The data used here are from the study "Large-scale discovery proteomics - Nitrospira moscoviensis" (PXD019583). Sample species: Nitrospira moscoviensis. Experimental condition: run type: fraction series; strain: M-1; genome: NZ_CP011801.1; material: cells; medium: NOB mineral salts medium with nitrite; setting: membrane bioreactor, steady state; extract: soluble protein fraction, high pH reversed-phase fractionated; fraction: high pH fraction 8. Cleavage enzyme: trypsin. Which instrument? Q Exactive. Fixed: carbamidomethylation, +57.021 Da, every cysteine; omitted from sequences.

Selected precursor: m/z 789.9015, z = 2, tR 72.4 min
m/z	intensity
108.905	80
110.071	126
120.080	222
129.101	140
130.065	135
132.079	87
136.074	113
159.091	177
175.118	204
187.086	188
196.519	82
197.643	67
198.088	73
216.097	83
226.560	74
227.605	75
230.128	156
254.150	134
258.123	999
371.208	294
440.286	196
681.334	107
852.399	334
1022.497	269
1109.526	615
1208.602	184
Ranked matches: {"AWLVSGIGNSASFNR": "99%"}
Modifications: none
Precursor error: -4.2 ppm
Matched intensity: 68%
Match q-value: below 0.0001
Protein match: Tetraacyldisaccharide 4'-kinase (lpxK, A0A0K2GG44)
Position in protein: 253-267
Species: Nitrospira moscoviensis
Neutral mass: 1577.788 Da
Order taken from the database: A1-W2, G6-I7, G8-N9, S10-N14
Annotated peaks: 258.123 b2 | 1109.526 y11 | 852.399 y8 | 371.208 b3 | 1022.497 y10 | 120.080 imm F | 175.118 y1 | 1208.602 y12 | 159.091 imm W | 230.128 a2 | 681.334 y6